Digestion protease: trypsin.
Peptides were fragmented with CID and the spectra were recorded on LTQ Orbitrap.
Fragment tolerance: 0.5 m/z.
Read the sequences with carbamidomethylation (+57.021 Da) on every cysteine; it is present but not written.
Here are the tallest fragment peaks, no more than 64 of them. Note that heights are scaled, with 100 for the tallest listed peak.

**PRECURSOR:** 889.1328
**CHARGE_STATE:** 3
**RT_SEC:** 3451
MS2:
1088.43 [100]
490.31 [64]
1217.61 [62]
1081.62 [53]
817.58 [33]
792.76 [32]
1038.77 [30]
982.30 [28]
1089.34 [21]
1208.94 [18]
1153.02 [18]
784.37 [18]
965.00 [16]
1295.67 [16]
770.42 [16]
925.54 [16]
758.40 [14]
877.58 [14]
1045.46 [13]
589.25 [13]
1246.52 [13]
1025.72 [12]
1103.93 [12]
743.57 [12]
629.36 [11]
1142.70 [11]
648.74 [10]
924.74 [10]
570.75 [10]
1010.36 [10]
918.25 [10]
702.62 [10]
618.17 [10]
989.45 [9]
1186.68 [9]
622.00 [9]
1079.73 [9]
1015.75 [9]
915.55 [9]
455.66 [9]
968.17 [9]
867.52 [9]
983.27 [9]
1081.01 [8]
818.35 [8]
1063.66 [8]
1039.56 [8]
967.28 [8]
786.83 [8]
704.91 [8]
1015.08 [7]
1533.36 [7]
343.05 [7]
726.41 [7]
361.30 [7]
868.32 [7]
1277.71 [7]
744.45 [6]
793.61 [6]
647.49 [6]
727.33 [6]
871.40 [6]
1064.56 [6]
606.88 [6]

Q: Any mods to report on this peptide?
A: No, none to report.

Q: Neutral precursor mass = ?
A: 2664.377 Da, obtained as 3 × (m/z − 1.00728).

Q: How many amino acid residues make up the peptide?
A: Length: 25 residues.

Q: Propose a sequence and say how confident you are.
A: ALASKFPDVASAVLDVYTDIVEEGR
Confidence: very strong, 99%

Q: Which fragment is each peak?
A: b21^2 1088.43, y4 490.31, b23^2 1217.61, y9 1081.62, y7 817.58, b16^2 792.76, b23-H2O^2 1208.94, y11 1295.67, y5 589.25, b24^2 1246.52, b15^2 743.57, b13^2 629.36, b21-H2O^2 1079.73, y19-H2O^2 1015.75, y9-H2O 1063.66, y18-H2O^2 967.28, y12^2 704.91, y3 361.30, y11-H2O 1277.71

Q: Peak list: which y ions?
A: y3, y4, y5, y7, y9, y11 and y12.

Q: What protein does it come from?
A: Acetoin:2,6-dichlorophenolindophenol oxidoreductase subunit alpha (acoA_2, A0A1F2PKN0, Acetobacterium wieringae), residues 302 to 326; it is shared, with other genes numbering 1.

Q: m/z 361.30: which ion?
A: m/z 361.30: y3, the last 3 residues (EGR), charge 1+.

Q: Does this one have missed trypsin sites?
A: 1; cleavage was missed after K5.